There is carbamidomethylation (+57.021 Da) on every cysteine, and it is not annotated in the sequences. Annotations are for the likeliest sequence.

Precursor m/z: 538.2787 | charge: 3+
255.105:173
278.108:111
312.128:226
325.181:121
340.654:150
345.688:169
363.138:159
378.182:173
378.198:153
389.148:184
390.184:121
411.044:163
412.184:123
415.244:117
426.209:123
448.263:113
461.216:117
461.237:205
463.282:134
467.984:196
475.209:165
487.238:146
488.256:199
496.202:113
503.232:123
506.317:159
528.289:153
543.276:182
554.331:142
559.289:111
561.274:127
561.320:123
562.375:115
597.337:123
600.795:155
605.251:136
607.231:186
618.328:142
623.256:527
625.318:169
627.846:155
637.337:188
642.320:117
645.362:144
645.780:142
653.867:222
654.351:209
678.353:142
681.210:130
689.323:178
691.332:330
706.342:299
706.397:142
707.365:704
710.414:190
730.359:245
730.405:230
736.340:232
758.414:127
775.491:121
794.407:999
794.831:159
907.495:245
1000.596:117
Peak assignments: 707.365 is y6 | 794.407 is y7 +S | 907.495 is y8 +L | 618.328 is y11^2 +AQE | 378.198 is b3 +LYT | 706.342 is b6 +AQE | 730.405 is y7-64 | 559.289 is b5-18 | 689.323 is b6-17
Likeliest peptide: LYTAQELSAM(ox)TLQK, probability 0.90
Modified residues: oxidation on M10 | Formula: C70H117N17O24S | Theoretical neutral mass: 1611.8178 Da | Bond coverage: 4 of 13 | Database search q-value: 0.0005 | Protein match: Chaperone protein DnaK (dnaK, A5FGL1) | Taxon: Flavobacterium johnsoniae

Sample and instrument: This one is from Flavobacterium johnsoniae. Experimental condition: medium: CYE medium. The sample was digested using trypsin. Note that the instrument was timsTOF Pro.